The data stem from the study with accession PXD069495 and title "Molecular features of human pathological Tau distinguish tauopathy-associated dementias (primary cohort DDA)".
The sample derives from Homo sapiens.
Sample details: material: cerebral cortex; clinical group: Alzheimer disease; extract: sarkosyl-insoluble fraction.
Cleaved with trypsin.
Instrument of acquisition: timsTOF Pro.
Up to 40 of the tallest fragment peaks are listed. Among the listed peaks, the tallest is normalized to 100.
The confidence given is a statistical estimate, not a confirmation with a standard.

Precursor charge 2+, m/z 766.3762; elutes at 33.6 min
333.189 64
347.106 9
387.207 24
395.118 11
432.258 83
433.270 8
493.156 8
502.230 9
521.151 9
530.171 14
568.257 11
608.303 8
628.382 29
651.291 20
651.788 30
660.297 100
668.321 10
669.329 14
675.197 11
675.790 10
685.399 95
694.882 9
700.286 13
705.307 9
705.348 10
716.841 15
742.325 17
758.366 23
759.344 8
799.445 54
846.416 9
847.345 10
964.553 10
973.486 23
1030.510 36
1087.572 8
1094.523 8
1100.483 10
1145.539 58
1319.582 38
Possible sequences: {"VIC[Propionamide]DGC[Propionamide]NGPVVGTR": 0.99}
Molecular formula: C62H106N20O21S2 | Calculated mass: 1530.7283 Da | Precursor mass error: +6.2 ppm | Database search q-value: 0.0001 | Taxon: Homo sapiens | Observed mass: 1530.738 Da | Order taken from the database: P9-V10, G12-R14
Peaks accounted for: {"y3+": 333.189, "b3+": 387.207, "y4+": 432.258, "b4+": 502.230, "internal-C[Propionamide]DGC[Propionamide]": 521.151, "y6+": 628.382, "y12-H2O++": 651.291, "y12-NH3++": 651.788, "y12++": 660.297, "y7+": 685.399, "y13++": 716.841, "y8+": 799.445, "b7+": 847.345, "y9+": 973.486, "y10+": 1030.510, "b10+": 1100.483, "y11+": 1145.539, "y12+": 1319.582}